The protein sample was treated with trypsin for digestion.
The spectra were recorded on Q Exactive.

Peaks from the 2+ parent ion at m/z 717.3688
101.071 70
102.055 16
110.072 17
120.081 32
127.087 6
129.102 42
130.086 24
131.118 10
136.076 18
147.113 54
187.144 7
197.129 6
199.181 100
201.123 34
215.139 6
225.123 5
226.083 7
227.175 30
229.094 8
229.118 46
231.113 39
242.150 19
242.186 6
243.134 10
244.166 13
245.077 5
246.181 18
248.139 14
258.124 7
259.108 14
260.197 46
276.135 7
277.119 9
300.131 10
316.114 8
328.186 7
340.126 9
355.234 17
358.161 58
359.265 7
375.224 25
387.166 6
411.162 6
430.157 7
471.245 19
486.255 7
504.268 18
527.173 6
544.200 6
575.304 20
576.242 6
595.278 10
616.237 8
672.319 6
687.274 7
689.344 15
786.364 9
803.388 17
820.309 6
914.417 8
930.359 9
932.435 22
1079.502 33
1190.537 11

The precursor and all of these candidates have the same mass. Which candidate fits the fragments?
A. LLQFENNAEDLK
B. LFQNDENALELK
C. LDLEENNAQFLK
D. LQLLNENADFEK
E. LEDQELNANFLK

A

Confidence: confident
Peak assignments: [(101.071, "imm. Q"), (102.055, "imm. E"), (120.081, "imm. F"), (129.102, "y1-H2O"), (130.086, "y1-NH3"), (147.113, "y1"), (199.181, "a2"), (201.123, "internal DL-CO"), (227.175, "b2"), (229.094, "internal NN"), (229.118, "internal DL"), (242.150, "internal LQ"), (242.186, "y2-H2O"), (245.077, "internal ED"), (248.139, "internal QF-CO"), (259.108, "internal FE-H2O"), (260.197, "y2"), (276.135, "internal QF"), (277.119, "internal FE"), (300.131, "internal NNA"), (316.114, "internal AED"), (355.234, "b3"), (358.161, "internal EDL"), (375.224, "y3"), (430.157, "internal NAED"), (486.255, "y4-H2O"), (504.268, "y4"), (575.304, "y5"), (595.278, "y10-H2O++"), (672.319, "y6-NH3"), (689.344, "y6"), (786.364, "y7-NH3"), (803.388, "y7"), (914.417, "y8-H2O"), (932.435, "y8"), (1079.502, "y9"), (1190.537, "y10-NH3")]